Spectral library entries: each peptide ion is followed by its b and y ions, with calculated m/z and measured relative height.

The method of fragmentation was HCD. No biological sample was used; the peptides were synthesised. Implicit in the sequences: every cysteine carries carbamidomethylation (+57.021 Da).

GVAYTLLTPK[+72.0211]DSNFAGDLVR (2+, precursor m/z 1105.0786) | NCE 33
1390.696(1000) y12,1491.744(404) y13,978.500(222) y9,1604.828(163) y14,387.271(158) y3,
228.134(114) b3,175.119(104) y1,1093.527(76) y10,605.329(61) b6,1717.912(61) y15,
559.320(60) y5,695.852(58) y12++,1293.643(46) y11,492.245(45) b5,157.097(44) b2,
777.425(44) y7,1818.960(39) y16,891.468(36) y8,630.357(31) y6,502.298(27) y4,
391.198(21) b4,274.187(18) y2

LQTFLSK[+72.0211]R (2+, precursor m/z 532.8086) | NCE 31
823.467(1000) y6,242.150(537) b2,722.420(343) y5,175.119(287) y1,575.351(267) y4,
462.267(257) y3,951.526(83) y7,343.198(75) b3,375.235(58) y2,890.498(19) b7,
690.382(3) b6,361.713(2) y5++

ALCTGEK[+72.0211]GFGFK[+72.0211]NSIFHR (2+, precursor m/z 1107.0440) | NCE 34
1381.701(1000) y11,1177.611(575) y9,175.119(500) y1,459.246(362) y3,1581.817(301) y12,
773.405(288) y6,1324.680(257) y10,312.178(255) y2,973.521(183) y7,659.362(174) y5,
1767.881(163) y14,185.128(137) b2,1120.590(116) y8,1868.929(113) y15,1710.860(87) y13,
791.412(73) y12++,572.330(67) y4,691.354(51) y11++

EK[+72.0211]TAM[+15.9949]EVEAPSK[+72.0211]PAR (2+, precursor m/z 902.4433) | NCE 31
175.119(1000) y1,727.410(401) y6,798.447(222) y7,343.209(217) y3,927.489(187) y8,
1026.558(152) y9,330.166(150) b2,1302.636(111) y11,1155.600(66) y10,543.325(65) y4,
431.214(40) b3,502.251(38) b4,1373.673(37) y12,630.357(36) y5,1474.721(36) y13,
1077.477(17) b9,778.329(12) b6,649.286(8) b5,877.397(5) b7,246.156(3) y2